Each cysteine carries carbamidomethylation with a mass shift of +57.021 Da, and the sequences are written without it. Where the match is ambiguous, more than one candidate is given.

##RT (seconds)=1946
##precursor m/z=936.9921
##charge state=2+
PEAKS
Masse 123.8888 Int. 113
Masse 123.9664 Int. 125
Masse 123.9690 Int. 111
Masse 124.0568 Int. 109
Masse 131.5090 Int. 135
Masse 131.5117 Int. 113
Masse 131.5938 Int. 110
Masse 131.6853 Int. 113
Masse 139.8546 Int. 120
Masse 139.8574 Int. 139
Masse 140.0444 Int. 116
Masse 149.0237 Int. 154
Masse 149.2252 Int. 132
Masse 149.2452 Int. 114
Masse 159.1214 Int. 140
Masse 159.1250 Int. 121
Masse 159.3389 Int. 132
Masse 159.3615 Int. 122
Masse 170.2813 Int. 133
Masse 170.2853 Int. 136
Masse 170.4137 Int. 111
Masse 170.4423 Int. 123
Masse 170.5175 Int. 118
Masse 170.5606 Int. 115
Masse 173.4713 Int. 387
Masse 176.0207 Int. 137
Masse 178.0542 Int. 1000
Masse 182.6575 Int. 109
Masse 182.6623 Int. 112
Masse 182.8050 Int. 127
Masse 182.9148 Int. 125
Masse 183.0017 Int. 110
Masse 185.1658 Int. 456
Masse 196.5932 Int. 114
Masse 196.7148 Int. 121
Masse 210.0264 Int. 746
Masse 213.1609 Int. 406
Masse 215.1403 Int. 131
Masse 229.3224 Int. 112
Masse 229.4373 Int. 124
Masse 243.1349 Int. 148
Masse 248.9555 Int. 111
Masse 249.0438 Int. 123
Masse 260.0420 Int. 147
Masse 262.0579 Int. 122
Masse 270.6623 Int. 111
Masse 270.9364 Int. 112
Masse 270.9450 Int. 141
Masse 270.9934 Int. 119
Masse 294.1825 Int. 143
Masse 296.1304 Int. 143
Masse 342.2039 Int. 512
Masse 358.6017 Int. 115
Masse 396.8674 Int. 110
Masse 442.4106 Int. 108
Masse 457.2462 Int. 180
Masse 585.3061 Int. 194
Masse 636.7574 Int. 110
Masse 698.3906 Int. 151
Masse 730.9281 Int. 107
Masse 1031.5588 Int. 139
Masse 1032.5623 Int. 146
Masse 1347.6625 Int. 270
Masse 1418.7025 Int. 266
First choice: VIEIASNDGYLLQYFK (confidence 99%)
Formula: C88H133N19O26 | Calculated mass: 1871.9669 Da | Error: +1.5 ppm | Matched intensity: 26% | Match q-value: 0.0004 | From protein: Putative C-methyltransferase NovU (KsCSTR_34760, Q1Q6Y1) | Neutral mass: 1871.970 Da
Peak identities: 294.1825 (y2); 457.2462 (y3); 585.3061 (y4); 698.3906 (y5); 1031.5588 (y8); 1347.6625 (y11); 1418.7025 (y12); 213.1609 (b2); 342.2039 (b3); 185.1658 (a2); 1032.5623 (y8 iso1)

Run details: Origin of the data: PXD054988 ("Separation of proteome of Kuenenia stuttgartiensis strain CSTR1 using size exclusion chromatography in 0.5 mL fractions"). Material from Candidatus Kuenenia stuttgartensis was analysed. Proteolytic enzyme: trypsin. Measured on Orbitrap Fusion (HCD).